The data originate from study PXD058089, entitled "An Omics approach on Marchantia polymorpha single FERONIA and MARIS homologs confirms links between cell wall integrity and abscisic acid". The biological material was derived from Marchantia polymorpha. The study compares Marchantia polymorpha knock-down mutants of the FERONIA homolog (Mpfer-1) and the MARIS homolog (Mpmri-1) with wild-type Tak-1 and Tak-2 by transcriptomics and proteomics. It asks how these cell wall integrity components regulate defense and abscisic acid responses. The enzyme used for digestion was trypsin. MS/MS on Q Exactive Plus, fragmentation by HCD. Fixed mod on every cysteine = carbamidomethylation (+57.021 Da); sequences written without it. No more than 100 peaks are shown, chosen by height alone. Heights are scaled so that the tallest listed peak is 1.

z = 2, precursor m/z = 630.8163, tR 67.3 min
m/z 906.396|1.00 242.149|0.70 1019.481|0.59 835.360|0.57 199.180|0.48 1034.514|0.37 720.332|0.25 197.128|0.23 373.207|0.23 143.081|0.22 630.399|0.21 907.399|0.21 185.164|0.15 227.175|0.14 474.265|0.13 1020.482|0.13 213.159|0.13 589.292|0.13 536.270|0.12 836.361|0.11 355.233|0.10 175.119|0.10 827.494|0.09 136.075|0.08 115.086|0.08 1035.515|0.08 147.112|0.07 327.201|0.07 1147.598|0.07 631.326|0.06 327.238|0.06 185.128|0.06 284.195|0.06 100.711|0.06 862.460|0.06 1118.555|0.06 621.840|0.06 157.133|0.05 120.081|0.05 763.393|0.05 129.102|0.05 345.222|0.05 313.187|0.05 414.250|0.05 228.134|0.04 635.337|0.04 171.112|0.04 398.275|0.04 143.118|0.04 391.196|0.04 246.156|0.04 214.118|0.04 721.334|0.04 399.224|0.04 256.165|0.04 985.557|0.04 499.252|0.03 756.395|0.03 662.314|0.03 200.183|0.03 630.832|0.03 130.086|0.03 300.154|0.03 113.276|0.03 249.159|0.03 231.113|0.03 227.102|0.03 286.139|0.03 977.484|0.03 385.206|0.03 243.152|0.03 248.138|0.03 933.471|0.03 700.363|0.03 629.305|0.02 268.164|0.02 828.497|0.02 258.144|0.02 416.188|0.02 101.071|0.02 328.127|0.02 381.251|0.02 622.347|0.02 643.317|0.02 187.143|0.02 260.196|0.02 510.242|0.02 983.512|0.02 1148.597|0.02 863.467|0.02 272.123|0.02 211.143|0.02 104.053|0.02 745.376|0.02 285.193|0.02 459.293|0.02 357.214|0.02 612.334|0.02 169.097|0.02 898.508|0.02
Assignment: AAVLADMDEVAR
Assignment confidence: 99%
Chemical formula: C52H89N15O19S; Calculated mass: 1259.6180 Da; Error: +0.0 ppm; Intensity explained: 56%; Backbone bonds with an ion: 10 of 11; Protein: Long-chain-fatty-acid--CoA ligase (AXG93_960s1340, A0A176VG60); Residues: 626-637; Neutral mass: 1259.618 Da; Residues whose order the peaks leave open: none
Peaks accounted for: 906.396 is y8, 242.149 is b3, 1019.481 is y9, 835.360 is y7, 720.332 is y6, 143.081 is b2, 907.399 is y8 13C, 185.164 is int VL-CO, 474.265 is y4, 1020.482 is y9 13C, 213.159 is int VL, 589.292 is y5, 836.361 is y7 13C, 355.233 is b4, 175.119 is y1, 115.086 is a2, 327.238 is a4, 185.128 is int LA, 1118.555 is y10, 157.133 is int LA-CO, 345.222 is y3, 171.112 is int AV, 143.118 is int AV-CO, 246.156 is y2, 721.334 is y6 13C, 300.154 is int LAD, 243.152 is b3 13C, 510.242 is y9^2, 104.053 is M immonium
Looks chimeric with: LLGDVQVYPEK, 2+, precursor 630.84. Ions: 147.112 is y1, 227.175 is b2, 284.195 is b3, 373.207 is y3, 399.224 is b4, 536.270 is y4, 635.337 is y5, 763.393 is y6, 862.460 is y7, 1034.514 is y9, 1147.598 is y10